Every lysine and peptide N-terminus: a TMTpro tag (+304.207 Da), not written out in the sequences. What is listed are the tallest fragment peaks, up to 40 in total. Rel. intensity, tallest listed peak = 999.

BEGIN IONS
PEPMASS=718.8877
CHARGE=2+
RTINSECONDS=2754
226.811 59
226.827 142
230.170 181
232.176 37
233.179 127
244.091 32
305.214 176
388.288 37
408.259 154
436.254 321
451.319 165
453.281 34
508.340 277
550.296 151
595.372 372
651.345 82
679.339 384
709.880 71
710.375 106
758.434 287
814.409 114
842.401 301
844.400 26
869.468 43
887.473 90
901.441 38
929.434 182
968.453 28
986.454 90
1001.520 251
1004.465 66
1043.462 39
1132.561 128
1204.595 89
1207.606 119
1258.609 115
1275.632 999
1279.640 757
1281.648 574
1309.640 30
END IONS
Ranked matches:
- MNEYSGK, 99%
PTMs: only the fixed ones
Precursor error: -1.3 ppm
Intensity explained: 51%
Cleavages seen: 6 of 6
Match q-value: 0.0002
Source protein: DUF4097 domain-containing protein (Bd2093, Q6MLC0)
Location: 84-90
Taxon: Bdellovibrio bacteriovorus
Order not fixed by the main ion series: none
Matched peaks: [(244.091, "internal-NE"), (305.214, "intact tag"), (408.259, "a1"), (436.254, "b1"), (451.319, "y1"), (508.340, "y2"), (550.296, "b2"), (595.372, "y3"), (651.345, "a3"), (679.339, "b3"), (709.880, "p-H2O^2"), (710.375, "p-NH3^2"), (758.434, "y4"), (814.409, "a4"), (842.401, "b4"), (869.468, "y5-H2O"), (887.473, "y5"), (901.441, "a5"), (929.434, "b5"), (968.453, "b6-H2O"), (986.454, "b6"), (1001.520, "y6")]

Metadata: Sample source (organism): Bdellovibrio bacteriovorus HD100. Sample conditions: strain: HD100 and K-12 MG1655; material: cell pellet; genotype: wild type; medium: Ca/HEPES buffer. The proteins were cleaved with trypsin. Acquisition instrument: Orbitrap Fusion Lumos.